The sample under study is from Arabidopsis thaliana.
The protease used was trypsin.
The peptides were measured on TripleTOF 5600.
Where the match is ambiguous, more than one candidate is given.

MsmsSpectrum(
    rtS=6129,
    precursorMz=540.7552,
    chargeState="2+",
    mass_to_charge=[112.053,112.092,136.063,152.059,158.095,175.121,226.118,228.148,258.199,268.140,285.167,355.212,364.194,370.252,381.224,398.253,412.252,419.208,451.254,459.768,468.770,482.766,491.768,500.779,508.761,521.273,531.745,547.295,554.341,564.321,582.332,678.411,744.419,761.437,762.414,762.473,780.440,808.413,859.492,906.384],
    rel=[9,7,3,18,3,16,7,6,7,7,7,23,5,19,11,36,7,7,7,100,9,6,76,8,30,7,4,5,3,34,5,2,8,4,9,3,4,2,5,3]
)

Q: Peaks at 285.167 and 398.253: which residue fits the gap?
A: Spacing 113.086 -> leucine or isoleucine (L/I), residue mass 113.084.

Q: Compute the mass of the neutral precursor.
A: From (m/z − 1.00728) × 2 we get 1079.496 Da.

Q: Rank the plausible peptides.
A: RAGLPS[Phospho]PM[Oxidation]R
Confidence: high, 99%

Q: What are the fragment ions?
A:
  491.768 precursor-H3PO4++
  398.253 b4+
  564.321 b6-H3PO4+
  508.761 precursor-CH4SO++
  355.212 y3-CH4SO+
  175.121 y1+
  381.224 b4-NH3+
  285.167 b3+
  419.208 y3+
  268.140 b3-NH3+
  228.148 b2+
  531.745 precursor-H2O++
  158.095 y1-NH3+
  906.384 b8+
  808.413 b8-H3PO4+

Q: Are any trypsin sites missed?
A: missed=1; after R1.

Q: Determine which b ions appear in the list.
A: b2, b3, b4 and b8.